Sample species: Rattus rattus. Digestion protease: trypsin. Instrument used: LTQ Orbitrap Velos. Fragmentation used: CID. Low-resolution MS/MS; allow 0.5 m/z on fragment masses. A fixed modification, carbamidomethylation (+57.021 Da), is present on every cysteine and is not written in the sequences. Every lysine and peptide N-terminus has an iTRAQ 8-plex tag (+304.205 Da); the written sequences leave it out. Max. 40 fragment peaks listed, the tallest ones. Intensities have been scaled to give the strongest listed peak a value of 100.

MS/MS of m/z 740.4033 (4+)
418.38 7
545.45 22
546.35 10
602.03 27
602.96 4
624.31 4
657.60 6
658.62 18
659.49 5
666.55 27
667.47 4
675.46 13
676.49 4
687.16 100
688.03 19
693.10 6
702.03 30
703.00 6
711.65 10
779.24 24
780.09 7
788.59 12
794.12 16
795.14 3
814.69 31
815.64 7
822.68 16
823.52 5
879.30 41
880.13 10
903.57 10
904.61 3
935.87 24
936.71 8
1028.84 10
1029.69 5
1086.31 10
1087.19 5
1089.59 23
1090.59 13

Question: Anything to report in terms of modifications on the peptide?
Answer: Yes. Modification list: oxidation on M19.

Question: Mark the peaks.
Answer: y11^2 at 658.62 | y12^2 at 687.16 | y14^2 at 779.24 | y15^2 at 814.69 | y20^2 at 1086.31 | b1 at 418.38 | b3 at 675.46 | b4 at 788.59 | b9^2 at 666.55 | b10^2 at 702.03 | b12^2 at 794.12 | b13^2 at 822.68 | y9^2 or b7^2 at 545.45 | y10^2 or b8^2 at 602.03 | y16^2 or b14^2 at 879.30 | y7 or b5 at 903.57 | b15^2 or y17^2 at 935.87 | y19^2 or b17^2 at 1028.84 | y9 or b7 at 1089.59 | b3 iso1 at 676.49

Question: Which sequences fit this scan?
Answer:
#1 LQELDGELEAALGLLDAIM[Oxidation]TRNPR, probability 99%

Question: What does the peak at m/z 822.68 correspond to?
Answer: The peak at m/z 822.68 is assigned to b13^2, which represents the first 13 residues (LQELDGELEAALG), charge 2+.

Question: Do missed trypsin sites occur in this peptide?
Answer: The peptide has 1, after R21.

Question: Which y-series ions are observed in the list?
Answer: y11, y12, y14, y15 and y20.